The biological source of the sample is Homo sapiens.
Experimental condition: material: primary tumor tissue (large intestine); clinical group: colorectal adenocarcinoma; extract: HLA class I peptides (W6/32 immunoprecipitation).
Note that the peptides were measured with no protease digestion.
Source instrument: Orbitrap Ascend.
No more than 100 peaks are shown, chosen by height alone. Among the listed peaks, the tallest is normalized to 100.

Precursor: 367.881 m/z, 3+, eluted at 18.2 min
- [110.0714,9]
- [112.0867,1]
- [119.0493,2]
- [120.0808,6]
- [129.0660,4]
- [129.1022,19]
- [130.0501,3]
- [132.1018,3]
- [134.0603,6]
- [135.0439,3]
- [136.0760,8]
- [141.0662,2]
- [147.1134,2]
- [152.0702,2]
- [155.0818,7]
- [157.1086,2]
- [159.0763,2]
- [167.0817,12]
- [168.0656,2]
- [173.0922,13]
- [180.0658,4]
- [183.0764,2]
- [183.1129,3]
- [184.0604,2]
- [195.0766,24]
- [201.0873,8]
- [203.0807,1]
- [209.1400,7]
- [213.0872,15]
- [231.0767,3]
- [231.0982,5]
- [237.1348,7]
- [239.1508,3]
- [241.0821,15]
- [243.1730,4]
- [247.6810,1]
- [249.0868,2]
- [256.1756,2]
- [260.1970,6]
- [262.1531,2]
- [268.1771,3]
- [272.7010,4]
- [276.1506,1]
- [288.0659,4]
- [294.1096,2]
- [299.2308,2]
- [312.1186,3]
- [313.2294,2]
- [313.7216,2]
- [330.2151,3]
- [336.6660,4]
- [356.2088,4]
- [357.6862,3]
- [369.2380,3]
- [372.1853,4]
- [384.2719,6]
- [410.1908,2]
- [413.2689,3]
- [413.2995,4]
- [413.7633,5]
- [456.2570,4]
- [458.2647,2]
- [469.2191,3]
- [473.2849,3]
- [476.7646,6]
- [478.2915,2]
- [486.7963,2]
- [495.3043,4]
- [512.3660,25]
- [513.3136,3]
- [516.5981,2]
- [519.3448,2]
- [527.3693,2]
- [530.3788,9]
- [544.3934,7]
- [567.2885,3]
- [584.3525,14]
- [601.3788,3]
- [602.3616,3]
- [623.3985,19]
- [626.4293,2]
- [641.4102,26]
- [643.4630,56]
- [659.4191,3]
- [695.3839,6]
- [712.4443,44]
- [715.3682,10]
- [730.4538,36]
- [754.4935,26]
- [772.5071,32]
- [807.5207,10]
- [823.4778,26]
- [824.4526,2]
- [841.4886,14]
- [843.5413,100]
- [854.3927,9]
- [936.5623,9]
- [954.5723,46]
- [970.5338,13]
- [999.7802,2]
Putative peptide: EEAEVRKKL
Certainty: 99%
Molecular formula: C47H84N14O16
Calculated monoisotopic mass: 1100.6190 Da
Share of listed intensity explained: 44%
Backbone bonds with an ion: 7 of 8
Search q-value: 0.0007
From protein: Ubiquitin carboxyl-terminal hydrolase 8 (USP8, P40818)
Residues: 114-122
Species: Homo sapiens
Precursor neutral mass: 1100.621 Da
Residues whose order the peaks leave open: R6-K7
Ion assignments:
  132.1018 y(1)+
  260.1970 y(2)+
  544.3934 y(4)+
  272.7010 y(4)++
  643.4630 y(5)+
  772.5071 y(6)+
  843.5413 y(7)+
  486.7963 y(8)++
  970.5338 b(8)+
  243.1730 y(2)-NH3+
  527.3693 y(4)-NH3+
  313.7216 y(5)-NH3++
  754.4935 y(6)-H2O+
  413.2689 y(7)-H2O++
  413.7633 y(7)-NH3++
  954.5723 y(8)-H2O+
  241.0821 b(2)-H2O+
  312.1186 b(3)-H2O+
  476.7646 b(8)-H2O++
  231.0982 a(2)+
  384.2719 VRK internal
  413.2995 RKK internal
  456.2570 AEVR internal
  512.3660 VRKK internal
  513.3136 EVRK internal
  112.0867 Imm-R-NH3